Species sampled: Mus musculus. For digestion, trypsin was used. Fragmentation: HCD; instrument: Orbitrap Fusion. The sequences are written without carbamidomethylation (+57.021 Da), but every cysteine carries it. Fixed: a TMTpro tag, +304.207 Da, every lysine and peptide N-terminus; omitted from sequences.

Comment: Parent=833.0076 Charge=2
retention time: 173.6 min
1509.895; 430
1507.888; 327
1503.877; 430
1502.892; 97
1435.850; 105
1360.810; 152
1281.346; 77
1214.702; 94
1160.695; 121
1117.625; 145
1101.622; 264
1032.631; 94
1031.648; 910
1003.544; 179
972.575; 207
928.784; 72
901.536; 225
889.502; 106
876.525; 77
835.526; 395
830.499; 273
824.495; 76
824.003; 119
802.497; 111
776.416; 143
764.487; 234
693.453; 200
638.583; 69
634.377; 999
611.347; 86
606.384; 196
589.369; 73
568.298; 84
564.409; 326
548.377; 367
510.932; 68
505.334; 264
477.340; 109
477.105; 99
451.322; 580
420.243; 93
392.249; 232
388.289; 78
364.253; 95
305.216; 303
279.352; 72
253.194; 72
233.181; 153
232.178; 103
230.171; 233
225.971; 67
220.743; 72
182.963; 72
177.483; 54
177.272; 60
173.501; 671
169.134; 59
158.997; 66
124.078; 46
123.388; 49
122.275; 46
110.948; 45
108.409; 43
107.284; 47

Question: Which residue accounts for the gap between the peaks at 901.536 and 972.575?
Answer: The spacing comes out at 71.039. That corresponds to alanine (A), residue mass 71.037.

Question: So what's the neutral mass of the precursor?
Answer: Subtract 1.00728 from the m/z and multiply the result by 2: 1664.001 Da.

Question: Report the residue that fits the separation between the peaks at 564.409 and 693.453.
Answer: Here the gap is 129.044, a match for glutamate (E) with its residue mass of 129.043.

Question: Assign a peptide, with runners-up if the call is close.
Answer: {"DVSVPVAEIK": "very strong, 99%"}

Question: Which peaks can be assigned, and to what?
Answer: 451.322 = y1, 564.409 = y2, 693.453 = y3, 764.487 = y4, 420.243 = b1, 901.536 = b6, 972.575 = b7, 1101.622 = b8, 1214.702 = b9, 392.249 = a1, 824.003 = precursor-18^2+, 824.495 = precursor-17^2+, 305.216 = intact tag

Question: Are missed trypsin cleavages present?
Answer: No site was missed.

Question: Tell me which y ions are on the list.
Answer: y1, y2, y3 and y4.